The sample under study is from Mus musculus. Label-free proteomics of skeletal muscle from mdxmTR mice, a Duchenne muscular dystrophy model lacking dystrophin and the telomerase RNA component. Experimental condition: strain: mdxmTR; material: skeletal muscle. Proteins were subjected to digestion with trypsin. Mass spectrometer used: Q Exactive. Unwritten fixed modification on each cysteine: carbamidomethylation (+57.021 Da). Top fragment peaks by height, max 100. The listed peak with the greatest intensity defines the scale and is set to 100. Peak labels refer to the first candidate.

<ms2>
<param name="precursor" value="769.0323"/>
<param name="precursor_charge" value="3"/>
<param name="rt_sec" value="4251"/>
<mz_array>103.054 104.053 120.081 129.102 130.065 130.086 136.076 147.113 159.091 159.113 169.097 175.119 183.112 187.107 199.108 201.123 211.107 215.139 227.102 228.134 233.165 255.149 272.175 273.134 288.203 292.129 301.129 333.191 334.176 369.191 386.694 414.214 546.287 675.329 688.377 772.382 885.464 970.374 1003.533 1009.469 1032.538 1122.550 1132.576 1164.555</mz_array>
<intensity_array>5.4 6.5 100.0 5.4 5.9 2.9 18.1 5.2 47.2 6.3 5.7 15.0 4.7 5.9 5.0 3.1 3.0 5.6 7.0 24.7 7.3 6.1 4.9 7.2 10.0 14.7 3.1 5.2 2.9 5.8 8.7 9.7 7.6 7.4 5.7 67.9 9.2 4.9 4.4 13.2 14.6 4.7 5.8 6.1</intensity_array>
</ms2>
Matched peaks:
  175.12 y1
  288.20 y2
  546.29 y4
  675.33 y5
  772.38 y6
  386.69 y6++
  885.46 y7
  1032.54 y8
  970.37 b9-H2O
  159.11 internal VS-CO
  169.10 internal VS-H2O
  183.11 internal TV-H2O
  187.11 internal VS
  199.11 internal PE-CO
  201.12 internal TV
  227.10 internal PE
  334.18 internal SVF
  120.08 imm. F
  136.08 imm. Y
Matches:
1. YGSETSDFTVSVFIPEEELR - 90%
Mods: none | Elemental formula: C103H153N23O37 | From protein: Myomesin-1 (Myom1, Q62234) | Species: Mus musculus | Neutral mass: 2304.075 Da | Stretches of unproven order: Y1-V12